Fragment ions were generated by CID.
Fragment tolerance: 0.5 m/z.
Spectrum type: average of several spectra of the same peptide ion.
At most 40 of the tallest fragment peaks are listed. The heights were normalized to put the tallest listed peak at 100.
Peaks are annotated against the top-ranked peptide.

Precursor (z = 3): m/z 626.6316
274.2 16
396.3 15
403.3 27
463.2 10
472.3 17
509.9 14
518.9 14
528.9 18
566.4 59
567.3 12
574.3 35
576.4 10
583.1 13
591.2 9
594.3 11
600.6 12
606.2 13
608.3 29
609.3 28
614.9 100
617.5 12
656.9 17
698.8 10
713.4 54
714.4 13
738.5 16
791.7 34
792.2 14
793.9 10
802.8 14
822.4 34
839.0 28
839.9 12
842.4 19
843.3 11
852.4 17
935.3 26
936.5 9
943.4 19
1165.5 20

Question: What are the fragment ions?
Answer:
566.4 y4
713.4 y5
574.3 b10-H2O++
822.4 b7
403.3 y3
935.3 b8
1165.5 b10
842.4 y6
943.4 y7
528.9 y8++
656.9 b11++
852.4 b14++
472.3 y7++
738.5 b12++
274.2 y2
802.8 b13++
518.9 b9++
509.9 b9-H2O++
714.4 y5 13C
567.3 y4 13C
843.3 y6 13C
594.3 b5
463.2 y7-H2O++
793.9 b13-H2O++

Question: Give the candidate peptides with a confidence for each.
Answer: YDSVEDILTEFYEVR
Reliability: 99%

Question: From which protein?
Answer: DNA topoisomerase 2 (top2, P08096), residues 1041 to 1055.

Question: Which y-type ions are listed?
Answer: y2, y3, y4, y5, y6, y7 and y8.

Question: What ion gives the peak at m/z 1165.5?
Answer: Peak m/z 1165.5 -> b10: the first 10 residues (YDSVEDILTE), charge 1+.

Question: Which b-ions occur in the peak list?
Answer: b5, b7, b8, b9, b10, b11, b12, b13 and b14.